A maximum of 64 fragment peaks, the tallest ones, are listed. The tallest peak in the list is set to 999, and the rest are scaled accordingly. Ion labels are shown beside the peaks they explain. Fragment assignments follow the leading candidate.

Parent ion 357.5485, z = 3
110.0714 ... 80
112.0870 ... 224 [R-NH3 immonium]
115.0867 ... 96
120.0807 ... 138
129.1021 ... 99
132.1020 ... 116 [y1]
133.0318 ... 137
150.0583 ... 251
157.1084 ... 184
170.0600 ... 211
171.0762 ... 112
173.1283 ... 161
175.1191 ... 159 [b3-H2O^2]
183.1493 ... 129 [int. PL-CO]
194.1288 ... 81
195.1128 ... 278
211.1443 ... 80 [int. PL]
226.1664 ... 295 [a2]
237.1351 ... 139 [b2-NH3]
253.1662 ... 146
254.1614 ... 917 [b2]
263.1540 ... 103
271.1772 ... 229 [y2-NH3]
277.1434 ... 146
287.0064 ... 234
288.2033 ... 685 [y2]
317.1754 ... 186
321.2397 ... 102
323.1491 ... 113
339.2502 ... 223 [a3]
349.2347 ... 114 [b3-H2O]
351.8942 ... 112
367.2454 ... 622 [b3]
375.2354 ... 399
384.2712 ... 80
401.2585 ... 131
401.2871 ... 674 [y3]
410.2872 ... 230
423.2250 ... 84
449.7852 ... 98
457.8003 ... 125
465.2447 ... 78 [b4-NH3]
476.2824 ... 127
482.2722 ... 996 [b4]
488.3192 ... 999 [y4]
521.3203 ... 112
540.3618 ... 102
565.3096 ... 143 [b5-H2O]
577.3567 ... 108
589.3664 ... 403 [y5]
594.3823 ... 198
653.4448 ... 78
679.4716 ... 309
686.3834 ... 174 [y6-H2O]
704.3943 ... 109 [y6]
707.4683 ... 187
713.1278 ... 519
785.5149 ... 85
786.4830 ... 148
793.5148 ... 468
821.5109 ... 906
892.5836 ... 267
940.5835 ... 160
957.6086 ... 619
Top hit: RPLDTSLRL
Confidence in the match: 0.99
Modified residues: none | Chemical formula: C46H83N15O14 | Calculated mass: 1069.6244 Da | Explained intensity: 47% | Cleavages seen: 7 of 8 | Protein match: Suppressor of cytokine signaling 3 (SOCS3, O14543) | Residues: 14-22 | Observed mass: 1069.624 Da | Residues whose order the peaks leave open: R1-P2

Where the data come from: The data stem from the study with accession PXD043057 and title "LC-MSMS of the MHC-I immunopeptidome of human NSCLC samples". Sample species: Homo sapiens. Sample conditions: material: lung tumor tissue; clinical group: non-small cell lung carcinoma; extract: MHC class I immunoprecipitation (W6/32), eluted peptides. Protease digestion: not performed. MS instrument: orbitrap.